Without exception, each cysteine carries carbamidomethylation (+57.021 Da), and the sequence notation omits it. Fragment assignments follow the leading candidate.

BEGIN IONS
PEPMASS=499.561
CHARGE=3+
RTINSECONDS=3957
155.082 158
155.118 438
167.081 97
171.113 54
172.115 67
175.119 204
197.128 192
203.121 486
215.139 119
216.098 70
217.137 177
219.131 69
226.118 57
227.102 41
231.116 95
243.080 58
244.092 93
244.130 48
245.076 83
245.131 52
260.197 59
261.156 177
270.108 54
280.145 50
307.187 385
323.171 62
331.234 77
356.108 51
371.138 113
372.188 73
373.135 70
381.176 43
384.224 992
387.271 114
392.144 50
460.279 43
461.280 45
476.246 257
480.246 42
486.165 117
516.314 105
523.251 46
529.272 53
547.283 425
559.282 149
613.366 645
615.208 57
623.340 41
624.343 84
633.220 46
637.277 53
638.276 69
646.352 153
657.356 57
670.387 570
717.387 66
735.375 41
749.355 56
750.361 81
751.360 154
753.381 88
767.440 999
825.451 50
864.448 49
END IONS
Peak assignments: y5+ (547.28); y4+ (476.25); y2+ (261.16); y6+ (646.35); b4-H2O+ (486.17); b3-H2O+ (371.14); y3-NH3+ (372.19); y7+ (717.39); b2-H2O+ (243.08); b5-H2O+ (615.21); y5-H2O+ (529.27); y2-NH3+ (244.13); b5+ (633.22)
Best candidate: EMQDEFAVASQNK
Reliability: 99%
Competing matches: -
Modifications: none
Elemental formula: C62H97N17O24S
Intensity explained: 17%
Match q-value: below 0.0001
Protein match: Acetyl-CoA acetyltransferase (phbA, Q5LXA8)
Protein's organism: Ruegeria pomeroyi
Another precursor seems to contribute: VMPGPEVIR, 2+, precursor 499.28. Ions: y1+ (175.12); b2+ (231.12); y3+ (387.27); y4+ (516.31); y5+ (613.37); y6+ (670.39); y7+ (767.44)

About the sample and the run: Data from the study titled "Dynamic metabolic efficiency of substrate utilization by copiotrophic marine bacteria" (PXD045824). Organisms in this study: Alteromonas macleodii and Ruegeria pomeroyi DSS-3. The sample: strain: DSS-3; material: cells; medium: acetate. The peptides come from proteins digested with trypsin. The spectra were recorded on Orbitrap Fusion.